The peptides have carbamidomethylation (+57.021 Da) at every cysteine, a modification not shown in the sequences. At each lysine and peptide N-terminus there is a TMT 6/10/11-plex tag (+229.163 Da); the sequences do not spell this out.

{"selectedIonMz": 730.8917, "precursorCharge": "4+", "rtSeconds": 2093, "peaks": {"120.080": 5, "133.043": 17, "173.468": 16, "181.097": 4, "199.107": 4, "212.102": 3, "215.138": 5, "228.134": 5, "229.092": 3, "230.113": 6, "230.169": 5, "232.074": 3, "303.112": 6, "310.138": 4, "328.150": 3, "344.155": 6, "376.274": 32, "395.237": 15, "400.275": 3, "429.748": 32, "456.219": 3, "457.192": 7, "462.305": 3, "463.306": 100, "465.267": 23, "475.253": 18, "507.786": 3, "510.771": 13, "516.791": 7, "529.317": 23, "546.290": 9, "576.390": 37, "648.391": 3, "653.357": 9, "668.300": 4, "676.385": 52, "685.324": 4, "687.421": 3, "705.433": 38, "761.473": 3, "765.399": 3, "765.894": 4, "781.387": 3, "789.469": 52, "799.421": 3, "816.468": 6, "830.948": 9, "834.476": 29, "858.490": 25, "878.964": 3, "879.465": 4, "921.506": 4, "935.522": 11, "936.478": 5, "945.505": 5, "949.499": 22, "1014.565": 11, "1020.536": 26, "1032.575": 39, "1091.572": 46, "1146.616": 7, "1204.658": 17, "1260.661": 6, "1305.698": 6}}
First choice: GLEFLCAALTQNLNNPTEELSK 0.99
Modified residues: only the fixed ones
Theoretical neutral mass: 2919.5418 Da
Matched intensity: 77%
Bond coverage: 18 of 21
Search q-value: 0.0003
Fragment matches: 463.306 = y2, 676.385 = b4, 789.469 = b5, 1091.572 = b8, 1032.575 = y7, 705.433 = y4, 576.390 = y3, 376.274 = y1, 834.476 = y5, 1020.536 = b7, 529.317 = b3, 949.499 = b6, 1204.658 = b9, 133.043 = immonium C(cam), 935.522 = y6, 1014.565 = y7-H2O, 516.791 = y7²⁺, 1146.616 = y8, 457.192 = int PTEE, 344.155 = int TQN, 816.468 = y5-H2O, 230.113 = int TQ, 303.112 = int CAA, 1260.661 = y9, 1305.698 = b10, 230.169 = cleaved tag, 215.138 = int LT, 228.134 = int NL, 120.080 = immonium F, 181.097 = int PT-H2O, 310.138 = int PTE-H2O, 921.506 = a6, 199.107 = int PT, 232.074 = int CA, 687.421 = y4-H2O, 229.092 = int NN, 761.473 = a5, 456.219 = int NLNN, 212.102 = int NP, 648.391 = a4, 328.150 = int PTE, 400.275 = b2, 799.421 = y12-H2O²⁺, 507.786 = y7-H2O²⁺

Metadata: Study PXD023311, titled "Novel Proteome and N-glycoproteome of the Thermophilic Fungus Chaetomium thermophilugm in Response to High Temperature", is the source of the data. The specimen is from Thermochaetoides thermophila. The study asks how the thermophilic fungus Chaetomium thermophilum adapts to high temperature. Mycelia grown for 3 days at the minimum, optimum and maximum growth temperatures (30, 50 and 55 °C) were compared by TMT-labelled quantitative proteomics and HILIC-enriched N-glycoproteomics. Sample conditions: strain: CGMCC 3.17990; material: mycelium; medium: CCM medium; time: 3 days growth; temperature: 30, 50 and 55 °C mixed in one TMT set; fraction: 12. Digestion of the proteins employed trypsin. Instrument: Q Exactive Plus; fragmentation: HCD.